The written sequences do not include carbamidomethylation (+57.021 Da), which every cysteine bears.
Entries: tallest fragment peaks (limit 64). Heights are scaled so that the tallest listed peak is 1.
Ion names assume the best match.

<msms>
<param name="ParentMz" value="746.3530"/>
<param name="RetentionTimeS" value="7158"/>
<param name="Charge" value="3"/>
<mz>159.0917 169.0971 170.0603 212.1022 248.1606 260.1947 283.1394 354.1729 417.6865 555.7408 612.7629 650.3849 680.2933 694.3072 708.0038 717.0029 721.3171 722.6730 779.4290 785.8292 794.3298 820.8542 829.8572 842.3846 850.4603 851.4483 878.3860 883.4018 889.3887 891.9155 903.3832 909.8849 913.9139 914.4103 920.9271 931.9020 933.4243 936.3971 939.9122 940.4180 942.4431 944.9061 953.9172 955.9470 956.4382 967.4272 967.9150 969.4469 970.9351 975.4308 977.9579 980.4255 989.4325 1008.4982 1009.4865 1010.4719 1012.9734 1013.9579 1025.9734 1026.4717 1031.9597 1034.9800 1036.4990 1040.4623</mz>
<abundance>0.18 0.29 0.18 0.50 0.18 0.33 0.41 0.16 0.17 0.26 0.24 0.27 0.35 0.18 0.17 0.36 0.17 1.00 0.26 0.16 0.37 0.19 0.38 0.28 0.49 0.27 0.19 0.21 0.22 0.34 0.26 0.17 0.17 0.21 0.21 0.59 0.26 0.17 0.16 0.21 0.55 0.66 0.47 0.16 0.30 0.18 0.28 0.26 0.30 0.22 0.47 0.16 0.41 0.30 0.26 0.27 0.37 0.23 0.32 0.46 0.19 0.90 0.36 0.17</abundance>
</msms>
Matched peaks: 169.10 is b(2), 260.19 is y(2), 283.14 is b(3), 354.17 is b(4), 650.38 is y(6), 722.67 is y(19)³⁺, 779.43 is y(7), 785.83 is y(13)²⁺, 842.38 is y(14)²⁺, 850.46 is y(8), 883.40 is y(15)-NH3²⁺, 891.92 is y(15)²⁺, 933.42 is y(16)-H2O²⁺, 942.44 is y(16)²⁺, 969.45 is y(17)-NH3²⁺, 977.96 is y(17)²⁺, 1025.97 is y(18)-H2O²⁺, 1026.47 is y(18)-NH3²⁺, 1034.98 is y(18)²⁺
Call: APNATVLEFENYAEAFTALK, carrying a calcium ion in place of two protons (+37.947 Da) at an undetermined site
How sure: 0.90
Protein match: Glutamine ABC transporter (Glutamine-binding lipoprotein) (BATR1942_11435, A0ABM5LZH1)
Protein's organism: Bacillus atrophaeus
Precursor neutral mass: 2236.037 Da

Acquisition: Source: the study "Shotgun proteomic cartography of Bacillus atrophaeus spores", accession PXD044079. Species sampled: Bacillus atrophaeus ATCC 9372. Experimental condition: strain: ATCC 9372; material: spores; extract: SDS-PAGE single band, trypsin digest. Proteolysis: trypsin. The mass spectrometer used for acquisition was Q Exactive HF.